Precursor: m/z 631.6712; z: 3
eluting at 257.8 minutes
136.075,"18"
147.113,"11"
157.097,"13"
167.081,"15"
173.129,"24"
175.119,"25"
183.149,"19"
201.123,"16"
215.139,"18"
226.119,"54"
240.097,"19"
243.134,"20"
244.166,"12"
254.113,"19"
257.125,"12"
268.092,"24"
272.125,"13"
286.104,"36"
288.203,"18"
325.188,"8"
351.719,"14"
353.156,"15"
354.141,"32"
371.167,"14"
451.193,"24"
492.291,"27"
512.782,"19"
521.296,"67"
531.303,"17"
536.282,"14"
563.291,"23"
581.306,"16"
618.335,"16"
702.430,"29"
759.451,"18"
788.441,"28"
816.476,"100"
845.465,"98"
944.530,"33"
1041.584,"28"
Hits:
1) QQNPLPSSPQGGPLGFLR - 99%
Modified residues: none
Precursor mass error: +0.7 ppm
Bonds covered: 11 of 17
Observed mass: 1891.992 Da
Assignments: 175.12: y1+, 226.12: PQ internal, 240.10: b2-NH3+, 254.11: PSS-H2O internal, 257.13: b2+, 272.13: PSS internal, 288.20: y2+, 325.19: NPL internal, 351.72: y6++, 353.16: b3-H2O+, 354.14: b3-NH3+, 371.17: b3+, 451.19: b4-NH3+, 492.29: y4+, 512.78: y10-NH3++, 521.30: y10++, 563.29: b5-H2O+, 581.31: b5+, 702.43: y6+, 759.45: y7+, 816.48: y8+, 944.53: y9+, 1041.58: y10+
Probable second peptide in the scan: DTSIGGISGWIR, 2+, precursor 631.33. Ions: 531.30: y4+, 618.34: y5+, 788.44: y7+, 845.47: y8+

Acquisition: Sample from Trichoplax sp. H2. Sample details: material: whole animals. Protein digestion was performed with trypsin. Data were collected with HCD fragmentation on Q Exactive.